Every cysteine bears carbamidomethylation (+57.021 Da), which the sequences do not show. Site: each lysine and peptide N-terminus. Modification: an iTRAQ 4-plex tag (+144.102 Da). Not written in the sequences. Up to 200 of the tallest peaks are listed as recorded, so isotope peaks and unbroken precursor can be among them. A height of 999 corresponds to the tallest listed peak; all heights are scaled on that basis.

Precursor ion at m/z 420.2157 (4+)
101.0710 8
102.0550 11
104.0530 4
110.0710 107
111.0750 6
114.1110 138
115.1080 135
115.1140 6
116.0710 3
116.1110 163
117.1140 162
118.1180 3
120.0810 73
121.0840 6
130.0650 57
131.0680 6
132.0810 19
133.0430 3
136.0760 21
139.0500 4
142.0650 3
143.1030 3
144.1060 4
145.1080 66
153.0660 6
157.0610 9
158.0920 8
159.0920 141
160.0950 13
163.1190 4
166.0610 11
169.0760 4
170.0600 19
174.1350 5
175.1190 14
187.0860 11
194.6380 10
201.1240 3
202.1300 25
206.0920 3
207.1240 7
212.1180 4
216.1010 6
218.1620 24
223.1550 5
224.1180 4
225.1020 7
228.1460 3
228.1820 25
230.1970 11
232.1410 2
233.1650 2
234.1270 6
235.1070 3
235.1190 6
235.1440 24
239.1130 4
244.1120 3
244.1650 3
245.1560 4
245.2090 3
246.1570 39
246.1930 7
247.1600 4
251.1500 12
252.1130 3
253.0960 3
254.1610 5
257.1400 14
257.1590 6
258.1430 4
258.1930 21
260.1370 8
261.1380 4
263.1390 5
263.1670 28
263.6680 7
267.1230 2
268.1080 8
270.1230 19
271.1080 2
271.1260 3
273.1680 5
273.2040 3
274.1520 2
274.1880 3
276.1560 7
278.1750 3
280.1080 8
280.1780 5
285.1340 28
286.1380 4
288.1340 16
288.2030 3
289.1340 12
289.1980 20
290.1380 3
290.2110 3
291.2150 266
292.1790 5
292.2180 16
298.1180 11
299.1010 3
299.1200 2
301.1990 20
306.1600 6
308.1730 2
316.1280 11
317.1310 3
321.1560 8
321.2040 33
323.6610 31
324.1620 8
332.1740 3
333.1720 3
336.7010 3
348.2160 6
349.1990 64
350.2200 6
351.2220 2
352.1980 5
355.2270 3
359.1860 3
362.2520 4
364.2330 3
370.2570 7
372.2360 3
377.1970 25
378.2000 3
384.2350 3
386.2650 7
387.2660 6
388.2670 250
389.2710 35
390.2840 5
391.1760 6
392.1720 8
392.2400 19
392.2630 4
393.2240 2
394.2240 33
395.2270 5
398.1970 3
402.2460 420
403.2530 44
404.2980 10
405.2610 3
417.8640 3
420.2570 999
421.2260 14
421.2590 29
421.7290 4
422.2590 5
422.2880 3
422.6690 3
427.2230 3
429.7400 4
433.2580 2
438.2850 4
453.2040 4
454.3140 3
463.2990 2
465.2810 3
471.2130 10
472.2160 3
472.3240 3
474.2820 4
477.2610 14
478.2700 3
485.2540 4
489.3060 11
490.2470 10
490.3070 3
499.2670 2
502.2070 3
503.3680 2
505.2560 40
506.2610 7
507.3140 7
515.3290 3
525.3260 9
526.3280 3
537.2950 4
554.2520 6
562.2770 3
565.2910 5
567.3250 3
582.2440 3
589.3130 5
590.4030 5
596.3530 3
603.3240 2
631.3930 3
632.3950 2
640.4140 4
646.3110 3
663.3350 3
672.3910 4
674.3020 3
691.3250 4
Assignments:
- y1, 291.22
- y2, 388.27
- y2(2+), 194.64
- y3, 525.33
- y3(2+), 263.17
- y4, 672.39
- y4(2+), 336.70
- y5(2+), 429.74
- b1, 246.16
- b2, 377.20
- b3, 505.26
- y1-H2O, 273.20
- y1-NH3, 274.19
- y2-H2O, 370.26
- y3-H2O, 507.31
- y6-H2O(2+), 485.25
- b2-H2O, 359.19
- b4-NH3, 674.30
- a1, 218.16
- a2, 349.20
- a3, 477.26
- int. HP-CO, 207.12
- int. HP, 235.12
- int. FH-CO, 257.14
- int. FH, 285.13
- int. WE-CO, 288.13
- int. WE-H2O, 298.12
- int. WE, 316.13
- int. WFH, 471.21
- int. WEW, 502.21
- imm Q, 101.07
- imm E, 102.06
- imm M, 104.05
- imm H, 110.07
- imm F, 120.08
- imm W, 159.09
- intact tag, 145.11
- tag reporter, 114.11
- tag reporter, 115.11
- tag reporter, 115.11
- tag reporter, 116.11
- tag reporter, 117.11
- imm H iso1, 111.08
- tag reporter iso1, 118.12
- imm F iso1, 121.08
- imm W iso1, 160.10
- b1 iso1, 247.16
- int. FH-CO iso1, 258.14
- y3(2+) iso1, 263.67
- int. FH iso1, 286.14
- y1 iso1, 292.22
- int. WE-H2O iso1, 299.12
- int. WE iso1, 317.13
- b2 iso1, 378.20
- y2 iso1, 389.27
- int. WFH iso1, 472.22
- b3 iso1, 506.26
- y3 iso1, 526.33
Top hit: TMQWEWFHPK
Posterior probability: 99%
Modifications: only the fixed ones; Formula: C75[13C]6H112N18[15N]2O17S; Calculated mass: 1676.8377 Da; Share of listed intensity explained: 46%; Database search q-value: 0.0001; Protein match: Radial spoke head protein 6 homolog A (Rsph6a, Q8CDR2); Protein's organism: Mus musculus

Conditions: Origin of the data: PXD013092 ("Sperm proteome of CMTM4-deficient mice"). The sample was prepared from Mus musculus. The sample: material: sperm; itraq mix: Cmtm4 knockout and wild type. Proteins were proteolysed with trypsin. Instrument for these spectra: Q Exactive.